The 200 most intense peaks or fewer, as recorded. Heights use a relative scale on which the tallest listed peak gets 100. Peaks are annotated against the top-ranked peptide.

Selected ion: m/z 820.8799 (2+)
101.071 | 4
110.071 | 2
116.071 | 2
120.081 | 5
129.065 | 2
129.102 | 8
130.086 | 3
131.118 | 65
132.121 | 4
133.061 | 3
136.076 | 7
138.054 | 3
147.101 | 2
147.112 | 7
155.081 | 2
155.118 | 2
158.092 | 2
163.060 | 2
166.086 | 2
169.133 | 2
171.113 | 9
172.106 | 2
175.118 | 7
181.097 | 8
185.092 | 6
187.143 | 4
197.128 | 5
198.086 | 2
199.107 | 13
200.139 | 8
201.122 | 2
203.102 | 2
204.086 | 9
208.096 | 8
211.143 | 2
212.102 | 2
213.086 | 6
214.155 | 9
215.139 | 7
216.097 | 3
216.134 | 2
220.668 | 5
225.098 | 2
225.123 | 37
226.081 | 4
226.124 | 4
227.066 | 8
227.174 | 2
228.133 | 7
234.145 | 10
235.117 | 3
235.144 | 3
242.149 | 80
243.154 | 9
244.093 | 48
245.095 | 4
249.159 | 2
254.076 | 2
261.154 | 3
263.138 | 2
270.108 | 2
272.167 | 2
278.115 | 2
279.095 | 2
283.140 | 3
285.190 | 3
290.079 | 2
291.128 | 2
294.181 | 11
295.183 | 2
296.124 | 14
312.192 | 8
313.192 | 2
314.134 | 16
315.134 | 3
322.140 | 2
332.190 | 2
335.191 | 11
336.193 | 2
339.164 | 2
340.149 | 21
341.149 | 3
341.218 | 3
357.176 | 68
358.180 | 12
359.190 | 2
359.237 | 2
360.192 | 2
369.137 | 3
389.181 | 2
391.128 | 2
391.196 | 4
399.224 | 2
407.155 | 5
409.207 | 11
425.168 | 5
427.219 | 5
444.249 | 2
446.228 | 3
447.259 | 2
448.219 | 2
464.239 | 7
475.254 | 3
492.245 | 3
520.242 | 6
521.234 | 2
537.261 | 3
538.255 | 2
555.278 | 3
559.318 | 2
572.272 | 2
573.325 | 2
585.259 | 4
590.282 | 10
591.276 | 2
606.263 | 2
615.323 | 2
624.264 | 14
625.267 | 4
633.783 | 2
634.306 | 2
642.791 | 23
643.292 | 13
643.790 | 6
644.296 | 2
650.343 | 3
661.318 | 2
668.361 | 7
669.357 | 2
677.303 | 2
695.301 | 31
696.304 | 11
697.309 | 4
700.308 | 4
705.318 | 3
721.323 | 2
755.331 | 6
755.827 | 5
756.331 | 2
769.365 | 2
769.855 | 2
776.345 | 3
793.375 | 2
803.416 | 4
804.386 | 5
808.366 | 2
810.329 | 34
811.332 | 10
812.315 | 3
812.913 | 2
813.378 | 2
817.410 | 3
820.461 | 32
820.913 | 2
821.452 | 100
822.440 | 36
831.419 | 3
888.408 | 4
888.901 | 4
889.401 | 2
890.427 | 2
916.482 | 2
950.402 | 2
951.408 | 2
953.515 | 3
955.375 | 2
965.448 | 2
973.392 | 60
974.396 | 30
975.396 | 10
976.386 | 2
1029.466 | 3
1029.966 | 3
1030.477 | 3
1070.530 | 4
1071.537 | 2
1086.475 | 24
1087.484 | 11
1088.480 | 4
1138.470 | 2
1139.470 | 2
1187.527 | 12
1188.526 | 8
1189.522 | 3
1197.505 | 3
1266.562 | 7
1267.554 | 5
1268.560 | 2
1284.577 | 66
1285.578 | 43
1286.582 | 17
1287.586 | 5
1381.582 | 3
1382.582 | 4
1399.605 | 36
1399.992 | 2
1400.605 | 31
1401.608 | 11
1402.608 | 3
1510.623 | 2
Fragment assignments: 147.112 is y(1); 234.145 is y(2); 335.191 is y(3); 464.239 is y(4); 624.264 is y(5); 695.301 is y(6); 810.329 is y(7); 973.392 is y(8); 1086.475 is y(9); 1187.527 is y(10); 1284.577 is y(11); 642.791 is y(11)(2+); 1399.605 is y(12); 700.308 is y(12)(2+); 242.149 is b(2); 357.176 is b(3); 555.278 is b(5); 668.361 is b(6); 831.419 is b(7); 129.102 is y(1)-H2O; 130.086 is y(1)-NH3; 216.134 is y(2)-H2O; 446.228 is y(4)-H2O; 955.375 is y(8)-H2O; 585.259 is y(10)-H2O(2+); 1266.562 is y(11)-H2O; 633.783 is y(11)-H2O(2+); 1381.582 is y(12)-H2O; 1382.582 is y(12)-NH3; 1510.623 is y(13)-NH3; 755.331 is y(13)-H2O(2+); 225.123 is b(2)-NH3; 339.164 is b(3)-H2O; 340.149 is b(3)-NH3; 537.261 is b(5)-H2O; 538.255 is b(5)-NH3; 214.155 is a(2); 171.113 is internal-PT-CO; 181.097 is internal-PT-H2O; 185.092 is internal-DP-CO; 187.143 is internal-TL-CO; 197.128 is internal-TL-H2O; 199.107 is internal-PT; 213.086 is internal-DP; 215.139 is internal-TL; 216.097 is internal-QD-CO; 244.093 is internal-QD; 279.095 is internal-YD; 290.079 is internal-C[+57.0215]E; 294.181 is internal-PTL-H2O; 296.124 is internal-DPT-H2O; 312.192 is internal-PTL; 314.134 is internal-DPT; 391.128 is internal-C[+57.0215]ET; 427.219 is internal-DPTL; 475.254 is internal-PTLY; 590.282 is internal-PTLYD; 661.318 is internal-PTLYDA; 101.071 is Imm-Q; 136.076 is Imm-Y; 226.124 is b(2)-NH3 M+1; 243.154 is b(2) M+1; 245.095 is internal-QD M+1; 295.183 is internal-PTL-H2O M+1; 313.192 is internal-PTL M+1; 315.134 is internal-DPT M+1; 336.193 is y(3) M+1; 341.149 is b(3)-NH3 M+1; 358.180 is b(3) M+1; 625.267 is y(5) M+1; 643.292 is y(11)(2+) M+1; 643.790 is y(11)(2+) M+2; 644.296 is y(11)(2+) M+3; 696.304 is y(6) M+1; 697.309 is y(6) M+2; 755.827 is y(13)-H2O(2+) M+1; 756.331 is y(13)-H2O(2+) M+2; 811.332 is y(7) M+1; 974.396 is y(8) M+1; 975.396 is y(8) M+2; 1087.484 is y(9) M+1; 1088.480 is y(9) M+2; 1188.526 is y(10) M+1; 1189.522 is y(10) M+2; 1267.554 is y(11)-H2O M+1; 1268.560 is y(11)-H2O M+2; 1285.578 is y(11) M+1; 1286.582 is y(11) M+2; 1287.586 is y(11) M+3; 1400.605 is y(12) M+1; 1401.608 is y(12) M+2; 1402.608 is y(12) M+3
Possible identities:
- LQDPTLYDAC[+57.0215]ETSK: 99%
Elemental formula: C69H109N17O27S
Calculated monoisotopic mass: 1639.7400 Da
Error: +3.2 ppm
Cleavages seen: 12 of 13
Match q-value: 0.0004
Observed mass: 1639.745 Da
Termini: one end was not made by the enzyme
Order not fixed by the main ion series: L1-Q2

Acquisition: Material from Arabidopsis thaliana was analysed. Sample conditions: material: anthers; time: flower stage 12-15; genotype: QQS overexpression (35S:QQS-GFP); extract: anti-GFP immunoprecipitation. The proteins had been digested by trypsin. Spectra were acquired by HCD fragmentation; the instrument was LTQ.